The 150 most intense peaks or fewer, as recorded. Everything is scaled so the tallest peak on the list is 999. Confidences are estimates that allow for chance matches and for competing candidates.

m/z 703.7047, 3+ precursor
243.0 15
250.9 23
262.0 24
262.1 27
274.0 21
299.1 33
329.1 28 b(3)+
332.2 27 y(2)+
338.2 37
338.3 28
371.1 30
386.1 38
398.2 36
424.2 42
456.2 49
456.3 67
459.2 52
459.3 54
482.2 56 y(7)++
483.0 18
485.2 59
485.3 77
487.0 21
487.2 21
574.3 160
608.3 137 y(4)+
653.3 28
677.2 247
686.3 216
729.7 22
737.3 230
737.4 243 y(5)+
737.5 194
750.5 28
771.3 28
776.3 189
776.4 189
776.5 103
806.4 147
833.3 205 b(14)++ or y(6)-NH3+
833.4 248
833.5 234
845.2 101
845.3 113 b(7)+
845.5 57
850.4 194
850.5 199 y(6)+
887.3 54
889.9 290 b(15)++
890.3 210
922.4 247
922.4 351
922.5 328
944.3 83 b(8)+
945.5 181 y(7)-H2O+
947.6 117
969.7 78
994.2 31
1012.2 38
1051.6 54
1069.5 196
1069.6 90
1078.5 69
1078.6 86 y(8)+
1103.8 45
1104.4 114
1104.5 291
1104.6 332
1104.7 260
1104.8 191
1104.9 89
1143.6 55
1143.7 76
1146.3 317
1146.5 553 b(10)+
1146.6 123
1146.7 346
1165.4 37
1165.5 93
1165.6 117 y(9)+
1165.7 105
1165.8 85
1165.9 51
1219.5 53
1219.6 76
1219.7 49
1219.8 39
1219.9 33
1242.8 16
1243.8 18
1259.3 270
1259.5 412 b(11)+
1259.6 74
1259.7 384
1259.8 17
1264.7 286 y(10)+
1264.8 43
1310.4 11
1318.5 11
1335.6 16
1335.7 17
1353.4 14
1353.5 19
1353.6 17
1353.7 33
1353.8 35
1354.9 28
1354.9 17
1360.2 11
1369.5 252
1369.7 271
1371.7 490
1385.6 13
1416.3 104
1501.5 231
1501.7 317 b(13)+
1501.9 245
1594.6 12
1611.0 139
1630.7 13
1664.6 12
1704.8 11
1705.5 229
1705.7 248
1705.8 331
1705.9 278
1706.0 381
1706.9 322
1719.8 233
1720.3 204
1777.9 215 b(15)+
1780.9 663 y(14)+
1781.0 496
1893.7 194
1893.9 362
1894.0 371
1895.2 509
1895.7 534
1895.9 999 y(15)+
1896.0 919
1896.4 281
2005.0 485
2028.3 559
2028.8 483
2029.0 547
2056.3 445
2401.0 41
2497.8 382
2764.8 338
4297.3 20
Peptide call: NVDHIEHVSDLLEYLK[+57.0215]K (fair, 65%); alternatively NVDHIEHVSDLLEYLKK[+57.0215] (speculative, 5%)
Same sequence; the site is what is uncertain.
Observed mass: 2108.092 Da

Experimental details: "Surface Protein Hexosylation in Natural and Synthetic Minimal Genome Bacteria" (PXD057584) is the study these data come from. Species in the dataset: Mycoplasmoides genitalium G37 and Mycoplasma mycoides subsp. capri str. GM12. Proteins were cut into peptides with trypsin. Instrument = LTQ Orbitrap Velos Pro. Fragment m/z values are accurate only to about 0.5.